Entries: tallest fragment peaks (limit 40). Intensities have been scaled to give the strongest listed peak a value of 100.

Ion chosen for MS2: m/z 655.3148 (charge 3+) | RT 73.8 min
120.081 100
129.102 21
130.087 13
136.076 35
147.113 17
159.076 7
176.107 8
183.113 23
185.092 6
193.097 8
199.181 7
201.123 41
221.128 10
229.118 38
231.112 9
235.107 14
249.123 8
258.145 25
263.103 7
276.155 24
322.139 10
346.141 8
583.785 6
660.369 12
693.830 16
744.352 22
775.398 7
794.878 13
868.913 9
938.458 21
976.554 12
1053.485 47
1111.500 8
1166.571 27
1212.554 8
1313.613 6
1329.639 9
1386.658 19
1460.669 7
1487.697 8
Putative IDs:
1. LDFTTGYIDYDRLDEK (99%)
Formula: C88H130N20O31
Calculated mass: 1962.9211 Da
Error: +0.8 ppm
Species: Solanum lycopersicum
Neutral mass: 1962.923 Da
Residues whose order the peaks leave open: L1-D2, L13-D14
Assigned peaks: 147.113: y1, 276.155: y2, 660.369: y5, 775.398: y6, 938.458: y7, 1053.485: y8, 1166.571: y9, 583.785: y9²⁺, 1329.639: y10, 1386.658: y11, 693.830: y11²⁺, 1487.697: y12, 744.352: y12²⁺, 794.878: y13²⁺, 229.118: b2, 1460.669: b12, 129.102: y1-H2O, 130.087: y1-NH3, 258.145: y2-H2O, 201.123: a2, 159.076: TG internal, 221.128: FT-CO internal, 231.112: FT-H2O internal, 235.107: DF-CO internal, 249.123: FT internal, 263.103: DF internal, 322.139: TGY internal, 120.081: F immonium, 136.076: Y immonium

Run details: The sample was obtained from Solanum lycopersicum. Sample conditions: strain: Micro-Tom; material: stamens from 10 mm floral buds. Proteolysis was carried out with trypsin. The data come from Q Exactive.